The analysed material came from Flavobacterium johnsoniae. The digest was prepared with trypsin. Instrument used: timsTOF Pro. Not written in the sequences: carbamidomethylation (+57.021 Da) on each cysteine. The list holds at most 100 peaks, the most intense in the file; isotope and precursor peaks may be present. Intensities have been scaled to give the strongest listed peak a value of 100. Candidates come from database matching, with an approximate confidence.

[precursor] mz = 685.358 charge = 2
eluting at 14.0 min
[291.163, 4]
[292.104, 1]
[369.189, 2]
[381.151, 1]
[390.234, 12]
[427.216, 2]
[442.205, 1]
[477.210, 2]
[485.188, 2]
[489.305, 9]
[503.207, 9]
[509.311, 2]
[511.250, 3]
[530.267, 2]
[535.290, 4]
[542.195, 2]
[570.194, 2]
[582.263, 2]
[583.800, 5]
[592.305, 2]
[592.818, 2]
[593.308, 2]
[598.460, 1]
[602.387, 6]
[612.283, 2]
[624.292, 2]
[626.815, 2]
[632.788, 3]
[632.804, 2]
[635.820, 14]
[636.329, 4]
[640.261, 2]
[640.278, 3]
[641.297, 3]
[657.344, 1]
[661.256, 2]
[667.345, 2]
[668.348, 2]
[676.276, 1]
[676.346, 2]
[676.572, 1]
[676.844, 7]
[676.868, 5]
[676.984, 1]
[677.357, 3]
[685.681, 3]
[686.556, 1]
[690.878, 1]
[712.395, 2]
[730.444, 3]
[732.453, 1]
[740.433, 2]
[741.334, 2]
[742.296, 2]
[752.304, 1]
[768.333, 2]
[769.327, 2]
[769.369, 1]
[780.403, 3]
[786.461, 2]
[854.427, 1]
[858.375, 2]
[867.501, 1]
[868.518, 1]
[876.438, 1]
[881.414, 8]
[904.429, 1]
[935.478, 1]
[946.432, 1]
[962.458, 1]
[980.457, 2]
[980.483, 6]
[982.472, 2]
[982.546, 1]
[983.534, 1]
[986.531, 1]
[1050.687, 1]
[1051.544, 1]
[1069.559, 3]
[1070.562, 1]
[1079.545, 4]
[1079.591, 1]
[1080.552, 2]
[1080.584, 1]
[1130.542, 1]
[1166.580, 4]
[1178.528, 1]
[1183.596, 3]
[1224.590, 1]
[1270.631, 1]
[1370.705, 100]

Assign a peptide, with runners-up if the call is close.
1. VSNSDHQLVVSGK (0.99)

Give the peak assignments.
291.163 is y3, 381.151 is int(DHQ), 390.234 is y4, 489.305 is y5, 503.207 is b5, 535.290 is y10²⁺, 583.800 is b11²⁺, 592.305 is y11²⁺, 602.387 is y6, 626.815 is y12-H2O²⁺, 635.820 is y12²⁺, 640.261 is b6, 676.346 is prec-H2O²⁺, 676.844 is prec-NH3²⁺, 730.444 is y7, 768.333 is b7, 867.501 is y8, 881.414 is b8, 962.458 is b9-H2O, 980.483 is b9, 982.546 is y9, 1051.544 is y10-H2O, 1069.559 is y10, 1070.562 is y10+i, 1079.545 is b10, 1080.552 is b10+i, 1166.580 is b11, 1183.596 is y11, 1270.631 is y12